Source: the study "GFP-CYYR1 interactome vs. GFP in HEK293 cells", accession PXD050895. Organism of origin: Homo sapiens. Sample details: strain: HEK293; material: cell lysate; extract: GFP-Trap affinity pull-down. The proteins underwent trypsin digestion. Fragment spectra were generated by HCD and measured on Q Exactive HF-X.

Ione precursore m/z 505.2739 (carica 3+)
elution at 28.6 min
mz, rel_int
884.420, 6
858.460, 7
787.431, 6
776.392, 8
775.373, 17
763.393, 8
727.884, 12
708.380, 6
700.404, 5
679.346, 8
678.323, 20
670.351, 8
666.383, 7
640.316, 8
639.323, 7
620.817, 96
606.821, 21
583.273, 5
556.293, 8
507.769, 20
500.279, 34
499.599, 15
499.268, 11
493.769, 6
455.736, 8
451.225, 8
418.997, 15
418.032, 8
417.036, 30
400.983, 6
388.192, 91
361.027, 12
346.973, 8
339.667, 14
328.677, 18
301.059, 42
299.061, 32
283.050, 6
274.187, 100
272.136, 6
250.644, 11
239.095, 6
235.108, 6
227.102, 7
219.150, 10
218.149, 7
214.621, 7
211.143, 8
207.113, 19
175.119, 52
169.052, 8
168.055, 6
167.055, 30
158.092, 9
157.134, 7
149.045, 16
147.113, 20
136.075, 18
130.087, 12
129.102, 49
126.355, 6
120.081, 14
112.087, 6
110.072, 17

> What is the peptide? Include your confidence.
RDRVEASSLPEVR, probability 0.99

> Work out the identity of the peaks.
112.087: imm(R-NH3); 158.092: y1-NH3; 175.119: y1; 211.143: internal-LP; 214.621: b3(2+); 227.102: internal-PE; 250.644: y4(2+); 272.136: b2; 274.187: y2; 328.677: b5(2+); 451.225: b8(2+); 499.268: precursor-H2O(3+); 499.599: precursor-NH3(3+); 500.279: y4; 507.769: b9(2+); 556.293: b10(2+); 620.817: b11(2+); 639.323: b5-NH3; 670.351: b12(2+); 700.404: y6; 787.431: y7; 858.460: y8; 884.420: b8-NH3

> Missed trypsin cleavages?
missed=2; after R1 and R3.

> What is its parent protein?
La-related protein 7 (LARP7, Q4G0J3), residues 279 to 291.

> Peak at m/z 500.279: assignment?
The ion observed at m/z 500.279 is y4. It represents the last 4 residues (PEVR), charge 1+.